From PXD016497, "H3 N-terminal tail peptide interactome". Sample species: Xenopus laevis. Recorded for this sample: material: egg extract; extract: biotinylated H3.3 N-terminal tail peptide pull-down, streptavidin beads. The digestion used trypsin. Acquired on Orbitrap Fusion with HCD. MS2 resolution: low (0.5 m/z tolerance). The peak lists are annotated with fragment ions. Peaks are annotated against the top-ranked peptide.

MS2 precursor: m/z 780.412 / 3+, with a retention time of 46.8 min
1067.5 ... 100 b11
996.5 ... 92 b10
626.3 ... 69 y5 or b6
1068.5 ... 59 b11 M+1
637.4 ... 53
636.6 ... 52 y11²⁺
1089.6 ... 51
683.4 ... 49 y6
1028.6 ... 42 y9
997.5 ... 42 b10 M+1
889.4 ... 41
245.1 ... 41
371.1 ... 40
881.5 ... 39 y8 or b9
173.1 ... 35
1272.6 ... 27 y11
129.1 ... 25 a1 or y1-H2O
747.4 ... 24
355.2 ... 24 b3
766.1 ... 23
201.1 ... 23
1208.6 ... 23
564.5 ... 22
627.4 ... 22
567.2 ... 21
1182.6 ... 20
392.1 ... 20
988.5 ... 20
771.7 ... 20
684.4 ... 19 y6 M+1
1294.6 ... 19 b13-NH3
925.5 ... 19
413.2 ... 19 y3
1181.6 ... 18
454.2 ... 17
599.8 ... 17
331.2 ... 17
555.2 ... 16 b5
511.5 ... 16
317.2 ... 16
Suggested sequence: RVVISAPSADAPM(ox)FVVGVNHEK [0.85]
Molecular formula: C103H167N29O31S
Theoretical neutral mass: 2338.2104 Da
Share of listed intensity explained: 53%
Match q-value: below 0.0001
Measured neutral mass: 2338.214 Da
Stretches of unproven order: R1-V3, I4-S5, A6-D10, P12-M13, F14-V16, G17-N19, H20-K22